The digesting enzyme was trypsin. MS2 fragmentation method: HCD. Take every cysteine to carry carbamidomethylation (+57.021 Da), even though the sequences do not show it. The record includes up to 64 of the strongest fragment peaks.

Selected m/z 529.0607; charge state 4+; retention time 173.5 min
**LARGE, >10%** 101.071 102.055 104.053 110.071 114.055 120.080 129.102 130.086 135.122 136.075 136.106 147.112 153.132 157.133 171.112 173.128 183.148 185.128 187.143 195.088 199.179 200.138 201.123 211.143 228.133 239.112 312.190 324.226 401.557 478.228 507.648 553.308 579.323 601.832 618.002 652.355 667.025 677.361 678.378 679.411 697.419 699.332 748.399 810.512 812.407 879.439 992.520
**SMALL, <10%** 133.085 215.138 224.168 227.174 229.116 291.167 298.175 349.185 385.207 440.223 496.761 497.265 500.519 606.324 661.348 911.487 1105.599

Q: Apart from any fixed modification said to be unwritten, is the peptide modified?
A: No reportable modification.

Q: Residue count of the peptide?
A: The peptide is 20 residues long.

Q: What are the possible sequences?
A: LAKPLSSLTPLIMAAKEAMK
P(correct): 99%

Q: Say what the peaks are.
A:
- 102.06: imm. E
- 104.05: imm. M
- 129.10: y1-H2O+
- 130.09: y1-NH3+
- 147.11: y1+
- 157.13: a2+
- 185.13: b2+
- 298.18: int. PLS
- 312.19: int. LTP
- 324.23: int. PLI
- 349.19: y3+
- 385.21: int. PLSS
- 401.56: y11+++
- 440.22: y8++
- 478.23: y4+
- 496.76: y9++
- 497.27: y9++ isotope
- 553.31: y10++
- 601.83: y11++
- 606.32: y5+
- 652.36: y12++
- 677.36: y6+
- 679.41: b7-H2O+
- 697.42: b7+
- 748.40: y7+
- 810.51: b8+
- 879.44: y8+
- 992.52: y9+
- 1105.60: y10+

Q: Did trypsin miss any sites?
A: Number missed: 1, directly after K16.